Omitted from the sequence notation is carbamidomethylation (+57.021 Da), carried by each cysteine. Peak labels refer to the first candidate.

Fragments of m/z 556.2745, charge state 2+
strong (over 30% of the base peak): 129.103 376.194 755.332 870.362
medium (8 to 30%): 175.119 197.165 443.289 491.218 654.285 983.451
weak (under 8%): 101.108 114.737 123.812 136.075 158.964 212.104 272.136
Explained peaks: 175.12 (y1+), 376.19 (y3+), 491.22 (y4+), 654.29 (y5+), 755.33 (y6+), 870.36 (y7+), 983.45 (y8+), 272.14 (y2-NH3+), 101.11 (a1+), 136.08 (imm. Y)
Candidate sequences: {"KIDTYDSNR": "very high"}
PTMs: none | Molecular formula: C46H74N14O18 | Bond coverage: 7 of 8 | Residues whose order the peaks leave open: S7-N8

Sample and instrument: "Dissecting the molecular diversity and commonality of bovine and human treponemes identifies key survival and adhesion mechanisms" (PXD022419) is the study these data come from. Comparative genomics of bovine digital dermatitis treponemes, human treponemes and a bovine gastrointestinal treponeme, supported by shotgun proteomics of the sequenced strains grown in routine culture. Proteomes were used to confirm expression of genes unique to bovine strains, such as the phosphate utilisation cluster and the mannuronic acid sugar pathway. The sample: material: cell pellet. Protein cleavage by trypsin. Which instrument? Q Exactive.